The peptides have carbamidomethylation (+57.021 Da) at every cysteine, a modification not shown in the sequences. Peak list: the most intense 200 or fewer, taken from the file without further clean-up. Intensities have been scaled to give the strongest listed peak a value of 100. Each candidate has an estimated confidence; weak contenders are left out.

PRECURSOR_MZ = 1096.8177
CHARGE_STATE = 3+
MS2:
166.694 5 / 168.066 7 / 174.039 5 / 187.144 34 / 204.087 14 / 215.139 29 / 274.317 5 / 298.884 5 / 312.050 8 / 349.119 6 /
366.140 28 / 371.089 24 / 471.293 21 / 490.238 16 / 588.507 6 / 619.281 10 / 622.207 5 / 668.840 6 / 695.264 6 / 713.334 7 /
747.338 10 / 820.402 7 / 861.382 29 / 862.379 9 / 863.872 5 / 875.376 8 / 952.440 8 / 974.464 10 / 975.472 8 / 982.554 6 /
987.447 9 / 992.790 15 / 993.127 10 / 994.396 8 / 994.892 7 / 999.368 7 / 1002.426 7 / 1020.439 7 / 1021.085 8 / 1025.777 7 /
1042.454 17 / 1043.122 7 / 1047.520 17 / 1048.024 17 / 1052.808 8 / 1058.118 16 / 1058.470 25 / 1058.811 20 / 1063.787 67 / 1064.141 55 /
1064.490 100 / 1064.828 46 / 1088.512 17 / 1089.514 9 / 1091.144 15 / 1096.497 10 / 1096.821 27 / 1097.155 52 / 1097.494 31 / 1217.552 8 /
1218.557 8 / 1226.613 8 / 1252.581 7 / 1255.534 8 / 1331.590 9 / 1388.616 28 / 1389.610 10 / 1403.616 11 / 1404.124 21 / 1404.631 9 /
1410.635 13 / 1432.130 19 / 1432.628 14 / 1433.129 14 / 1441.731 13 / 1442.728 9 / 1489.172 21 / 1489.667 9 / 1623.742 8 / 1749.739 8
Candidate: TIIGPAKDWDESKS(ph)EYGNENINQENSNR (very likely) or TIIGPAKDWDES(ph)KSEYGNENINQENSNR (long shot)
Modified residues: phosphorylation on S14; Elemental formula: C134H207N40O55P; Mass error: -1.7 ppm; Intensity explained: 42%; Backbone bonds with an ion: 12 of 27; Precursor neutral mass: 3287.431 Da; Stretches of unproven order: T1-I2, I3-E11, S12-K13, S14-Y16, N25-R28
Identified fragments, taking the likeliest candidate: 187.14 a2, 215.14 b2, 490.24 y4, 619.28 y5, 713.33 internal-PAKDWD, 747.34 y6, 820.40 b15-H3PO4(2+), 861.38 y7, 862.38 y7 iso1, 875.38 y15-H3PO4(2+), 974.46 y8, 975.47 y8 iso1, 1088.51 y9, 1089.51 y9 iso1, 1091.14 precursor-NH3(3+), 1096.82 precursor(3+), 1097.16 precursor(3+) iso1, 1097.49 precursor(3+) iso2, 1217.55 y10, 1218.56 y10 iso1, 1226.61 b11, 1255.53 y21-H3PO4(2+), 1331.59 y11, 1388.62 y12, 1389.61 y12 iso1, 1403.62 y24-H3PO4(2+), 1404.12 y24-H3PO4(2+) iso1, 1404.63 y24-H3PO4(2+) iso2, 1432.13 y25-H3PO4(2+), 1432.63 y25-H3PO4(2+) iso1, 1433.13 y25-H3PO4(2+) iso2, 1441.73 b13, 1442.73 b13 iso1, 1749.74 y15-H3PO4

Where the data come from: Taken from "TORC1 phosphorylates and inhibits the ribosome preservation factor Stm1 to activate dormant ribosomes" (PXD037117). Species in the dataset: Saccharomyces cerevisiae and Homo sapiens. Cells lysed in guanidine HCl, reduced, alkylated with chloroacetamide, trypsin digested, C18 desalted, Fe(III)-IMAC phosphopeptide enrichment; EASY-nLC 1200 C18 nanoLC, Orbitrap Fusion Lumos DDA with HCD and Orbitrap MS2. Measured on Orbitrap Fusion Lumos.